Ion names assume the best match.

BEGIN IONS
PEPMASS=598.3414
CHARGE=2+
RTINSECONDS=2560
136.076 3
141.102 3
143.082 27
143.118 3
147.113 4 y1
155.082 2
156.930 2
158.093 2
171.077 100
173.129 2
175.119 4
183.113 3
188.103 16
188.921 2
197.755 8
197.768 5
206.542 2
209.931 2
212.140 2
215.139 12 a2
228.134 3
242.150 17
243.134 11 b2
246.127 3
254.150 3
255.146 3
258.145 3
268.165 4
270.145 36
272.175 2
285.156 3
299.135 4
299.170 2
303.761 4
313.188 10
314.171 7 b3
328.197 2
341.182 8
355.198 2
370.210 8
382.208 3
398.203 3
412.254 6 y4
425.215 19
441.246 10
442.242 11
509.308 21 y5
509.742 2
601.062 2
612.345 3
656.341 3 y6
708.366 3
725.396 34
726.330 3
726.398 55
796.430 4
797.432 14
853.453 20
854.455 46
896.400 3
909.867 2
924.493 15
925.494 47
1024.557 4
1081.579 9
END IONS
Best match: LEAIIM(+15.99)PPPAK [very likely, 90%]
Monoisotopic mass: 1194.6682 Da
Precursor error: +0.0 ppm
Intensity explained: 9%
Bonds covered: 6 of 10

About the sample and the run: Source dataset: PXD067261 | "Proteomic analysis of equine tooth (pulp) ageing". The sample analysed here came from Equus caballus. Recorded for this sample: material: dental pulp of cheek tooth; extract: guanidine hydrochloride extract. Digestion of the proteins employed trypsin. Instrument = Q Exactive HF.